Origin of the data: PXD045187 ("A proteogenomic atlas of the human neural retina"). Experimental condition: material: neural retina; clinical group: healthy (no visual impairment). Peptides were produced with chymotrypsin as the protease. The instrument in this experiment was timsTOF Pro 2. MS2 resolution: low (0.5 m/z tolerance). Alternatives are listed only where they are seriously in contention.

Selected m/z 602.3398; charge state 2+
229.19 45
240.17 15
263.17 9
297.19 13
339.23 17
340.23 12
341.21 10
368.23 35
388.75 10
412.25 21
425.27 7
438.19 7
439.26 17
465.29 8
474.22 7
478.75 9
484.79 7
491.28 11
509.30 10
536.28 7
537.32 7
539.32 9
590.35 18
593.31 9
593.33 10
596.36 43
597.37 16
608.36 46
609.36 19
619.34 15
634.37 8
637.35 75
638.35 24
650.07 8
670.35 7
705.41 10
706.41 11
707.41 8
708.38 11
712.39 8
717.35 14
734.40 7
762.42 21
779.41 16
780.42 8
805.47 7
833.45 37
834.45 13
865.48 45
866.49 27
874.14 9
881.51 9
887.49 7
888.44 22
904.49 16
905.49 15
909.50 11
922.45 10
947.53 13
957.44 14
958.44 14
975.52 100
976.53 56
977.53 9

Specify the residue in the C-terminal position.
Leucine or isoleucine, written L/I.

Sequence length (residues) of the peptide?
Residue count: 14.

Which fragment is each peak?
* 229.19 = y2 +PL
* 596.36 = y7
* 865.48 = y10 +PTA
* 240.17 = b3 +AAP
* 339.23 = b4 +V
* 537.32 = b6 +PT
* 608.36 = b7 +A
* 705.41 = b8 +P
* 904.49 = b11 +AAG
* 975.52 = b12 +A
* 590.35 = b7-18
* 887.49 = b11-17
* 957.44 = b12-18
* 509.30 = a6
* 593.33 = prec-18^2
* 597.37 = y7 M+1
* 609.36 = b7 M+1
* 866.49 = y10 M+1
* 976.53 = b12 M+1

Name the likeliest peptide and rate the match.
AAPVPTAPAAGAPL
Conf.: firm, 99%
Next best: none in contention

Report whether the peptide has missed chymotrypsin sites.
Count: 0.

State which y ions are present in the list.
y2, y7 and y10.